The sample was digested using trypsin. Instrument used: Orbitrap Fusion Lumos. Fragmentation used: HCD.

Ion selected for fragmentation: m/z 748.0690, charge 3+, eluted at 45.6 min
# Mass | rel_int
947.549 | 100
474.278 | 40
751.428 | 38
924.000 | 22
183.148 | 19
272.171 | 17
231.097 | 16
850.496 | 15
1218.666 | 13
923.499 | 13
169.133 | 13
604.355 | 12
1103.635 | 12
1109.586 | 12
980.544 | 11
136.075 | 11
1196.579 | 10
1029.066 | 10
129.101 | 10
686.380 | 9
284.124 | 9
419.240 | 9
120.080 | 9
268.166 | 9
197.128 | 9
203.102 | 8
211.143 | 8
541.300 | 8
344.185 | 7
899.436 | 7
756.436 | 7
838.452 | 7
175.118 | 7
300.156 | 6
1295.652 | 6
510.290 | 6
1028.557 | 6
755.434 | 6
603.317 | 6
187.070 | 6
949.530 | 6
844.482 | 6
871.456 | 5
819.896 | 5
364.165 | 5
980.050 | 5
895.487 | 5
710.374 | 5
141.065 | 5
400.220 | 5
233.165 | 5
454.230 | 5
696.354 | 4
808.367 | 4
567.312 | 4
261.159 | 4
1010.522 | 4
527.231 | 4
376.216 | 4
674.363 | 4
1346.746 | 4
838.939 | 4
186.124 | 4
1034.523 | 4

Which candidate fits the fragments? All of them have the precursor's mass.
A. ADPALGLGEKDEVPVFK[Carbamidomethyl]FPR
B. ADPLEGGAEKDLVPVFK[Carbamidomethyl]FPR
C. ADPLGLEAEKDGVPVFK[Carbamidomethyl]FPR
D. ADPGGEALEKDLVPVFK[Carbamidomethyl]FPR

(C)
Matched ions (b and y): 16 for A, 17 for B, 24 for C and 16 for D.

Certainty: very likely, 90%
Fragment ions:
mz,ion
120.080,F immonium
169.133,int. VP-CO
175.118,y1
183.148,int. PL-CO
187.070,b2
197.128,int. VP
211.143,int. PL
268.166,int. PLG
272.171,y2
284.124,b3
300.156,int. GLE
376.216,y5++
400.220,int. KDGV
419.240,y3
454.230,b5
474.278,y7++
510.290,int. PLGLE
567.312,b6
604.355,y4
696.354,b7
751.428,y5
838.452,y14++
850.496,y6
923.499,y16++
924.000,y16++ isotope
947.549,y7
980.050,y17++
980.544,y17++ isotope
1028.557,y18++
1029.066,y18++ isotope
1034.523,b19++
1103.635,y9
1196.579,b12
1218.666,y10
1295.652,b13
1346.746,y11